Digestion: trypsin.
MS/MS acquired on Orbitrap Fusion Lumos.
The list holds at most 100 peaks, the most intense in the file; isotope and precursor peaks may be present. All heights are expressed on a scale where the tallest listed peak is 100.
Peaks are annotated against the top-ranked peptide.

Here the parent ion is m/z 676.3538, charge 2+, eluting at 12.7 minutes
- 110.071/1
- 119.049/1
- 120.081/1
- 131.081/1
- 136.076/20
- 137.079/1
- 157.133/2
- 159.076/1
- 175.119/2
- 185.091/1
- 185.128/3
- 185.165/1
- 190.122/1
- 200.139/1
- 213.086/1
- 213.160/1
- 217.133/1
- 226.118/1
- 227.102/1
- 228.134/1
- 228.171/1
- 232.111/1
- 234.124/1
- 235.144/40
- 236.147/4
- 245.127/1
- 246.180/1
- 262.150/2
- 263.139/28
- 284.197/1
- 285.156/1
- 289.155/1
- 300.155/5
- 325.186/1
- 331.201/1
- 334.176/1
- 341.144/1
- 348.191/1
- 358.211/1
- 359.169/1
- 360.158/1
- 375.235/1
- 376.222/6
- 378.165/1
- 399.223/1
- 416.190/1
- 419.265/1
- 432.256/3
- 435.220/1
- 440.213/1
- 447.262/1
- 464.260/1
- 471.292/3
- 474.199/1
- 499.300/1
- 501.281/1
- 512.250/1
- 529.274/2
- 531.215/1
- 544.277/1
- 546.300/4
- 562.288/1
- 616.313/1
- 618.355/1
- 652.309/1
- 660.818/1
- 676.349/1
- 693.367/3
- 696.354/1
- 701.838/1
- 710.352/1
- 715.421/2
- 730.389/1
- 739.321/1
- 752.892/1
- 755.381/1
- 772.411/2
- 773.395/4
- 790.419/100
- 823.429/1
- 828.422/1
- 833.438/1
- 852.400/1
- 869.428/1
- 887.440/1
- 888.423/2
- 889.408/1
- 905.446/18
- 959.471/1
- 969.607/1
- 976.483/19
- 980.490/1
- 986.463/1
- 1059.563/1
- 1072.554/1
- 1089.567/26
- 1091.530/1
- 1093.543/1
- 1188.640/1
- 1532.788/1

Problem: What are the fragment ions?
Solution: 175.12 -> y1 +R, 262.15 -> y2 +S, 375.24 -> y3 +I, 432.26 -> y4 +G, 546.30 -> y5 +N, 693.37 -> y6 +F, 790.42 -> y7 +P, 905.45 -> y8 +D, 976.48 -> y9 +A, 1089.57 -> y10 +L, 1188.64 -> y11 +V, 263.14 -> b2 +YV, 376.22 -> b3 +L, 447.26 -> b4 +A, 562.29 -> b5 +D, 529.27 -> y5-NH3, 772.41 -> y7-H2O, 773.40 -> y7-NH3, 887.44 -> y8-H2O, 888.42 -> y8-NH3, 245.13 -> b2-H2O, 358.21 -> b3-H2O, 544.28 -> b5-H2O, 1072.55 -> b10-H2O, 235.14 -> a2, 419.27 -> a4, 676.35 -> parent++, 157.13 -> int LA-CO, 185.09 -> int DP-CO, 185.13 -> int LA, 185.17 -> int VL-CO, 213.09 -> int DP, 213.16 -> int VL, 284.20 -> int VLA, 285.16 -> int NGI, 300.16 -> int LAD, 359.17 -> int PFN, 399.22 -> int VLAD, 416.19 -> int PFNG, 474.20 -> int DPFN, 616.31 -> int PFNGIS, 120.08 -> imm. F, 136.08 -> imm. Y, 137.08 -> imm. Y iso1, 236.15 -> a2 iso1

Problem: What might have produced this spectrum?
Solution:
- YVLADPFNGISR (99%)